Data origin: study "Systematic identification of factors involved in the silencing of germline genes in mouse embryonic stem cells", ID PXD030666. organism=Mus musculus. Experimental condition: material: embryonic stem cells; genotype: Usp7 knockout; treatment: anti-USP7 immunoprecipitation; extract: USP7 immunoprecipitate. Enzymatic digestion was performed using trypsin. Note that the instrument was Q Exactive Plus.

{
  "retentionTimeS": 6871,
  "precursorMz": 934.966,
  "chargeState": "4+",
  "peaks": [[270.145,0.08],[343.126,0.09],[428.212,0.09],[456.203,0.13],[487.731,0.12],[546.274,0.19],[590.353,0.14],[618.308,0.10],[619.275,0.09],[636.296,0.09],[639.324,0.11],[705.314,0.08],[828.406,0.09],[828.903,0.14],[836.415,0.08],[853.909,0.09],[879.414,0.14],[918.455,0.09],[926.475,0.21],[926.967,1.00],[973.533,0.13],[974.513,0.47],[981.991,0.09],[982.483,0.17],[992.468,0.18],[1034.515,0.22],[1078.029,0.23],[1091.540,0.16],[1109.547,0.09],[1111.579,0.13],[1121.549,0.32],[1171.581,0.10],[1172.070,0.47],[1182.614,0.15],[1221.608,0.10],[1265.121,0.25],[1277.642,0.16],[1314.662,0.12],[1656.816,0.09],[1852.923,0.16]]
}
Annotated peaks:
590.353 → y5
974.513 → y9
1111.579 → y10 +H
1182.614 → y11 +A
1656.816 → y15
828.903 → y15^2+
1852.923 → y17 +PV
926.967 → y17^2+
618.308 → y17^3+
1034.515 → y19^2+ +SQ
1078.029 → y20^2+ +S
1121.549 → y21^2+ +S
1172.070 → y22^2+ +T
1221.608 → y23^2+ +V
1265.121 → y24^2+ +S
1314.662 → y25^2+ +V
636.296 → b6
836.415 → b8 +SL
1109.547 → b11 +SSV
918.455 → y17-NH3^2+
981.991 → y18-H2O^2+
982.483 → y18-NH3^2+
343.126 → b4-NH3
456.203 → b5-NH3
619.275 → b6-NH3
705.314 → b7-H2O
992.468 → b10-H2O
1091.540 → b11-H2O
1277.642 → b13-H2O
270.145 → PAT internal
Candidate peptides:
#1 QSSGLYSLSSVVSVTSSSQPVTC(+57.02)NVAHPATN(+0.98)TKVDK 0.85
#2 other 0.15
Modified residues: carbamidomethylation on C23 and deamidation on N31; Elemental formula: C157H258N44O59S; Matched intensity: 82%; Bond coverage: 15 of 35; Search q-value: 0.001; Neutral mass: 3735.835 Da; Stretches of unproven order: Q1-Y6, S7-L8, S9-V11, S18-Q19, P20-V21, T22-V25, P28-N31, T32-K36